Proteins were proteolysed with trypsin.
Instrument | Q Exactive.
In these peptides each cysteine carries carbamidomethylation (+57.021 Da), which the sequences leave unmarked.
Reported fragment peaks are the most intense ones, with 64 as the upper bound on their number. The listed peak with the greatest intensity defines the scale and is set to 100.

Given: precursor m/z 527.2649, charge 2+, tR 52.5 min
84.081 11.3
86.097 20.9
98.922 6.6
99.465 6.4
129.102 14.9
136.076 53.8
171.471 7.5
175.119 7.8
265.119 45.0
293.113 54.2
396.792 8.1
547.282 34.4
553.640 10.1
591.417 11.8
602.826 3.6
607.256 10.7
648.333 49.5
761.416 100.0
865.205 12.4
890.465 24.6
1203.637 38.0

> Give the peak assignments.
86.097: imm. L/I, 136.076: imm. Y, 175.119: y1, 265.119: a2, 293.113: b2, 547.282: y5, 648.333: y6, 761.416: y7, 890.465: y8

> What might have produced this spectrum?
YELTATEAR, 99%

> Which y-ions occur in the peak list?
y1, y5, y6, y7 and y8.

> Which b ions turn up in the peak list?
b2.

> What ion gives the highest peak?
The annotation at m/z 761.416 is y7, which stands for the last 7 residues (LTATEAR), charge 1+.

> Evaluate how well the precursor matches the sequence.
Error +1.3 ppm vs. calculated m/z 527.2642.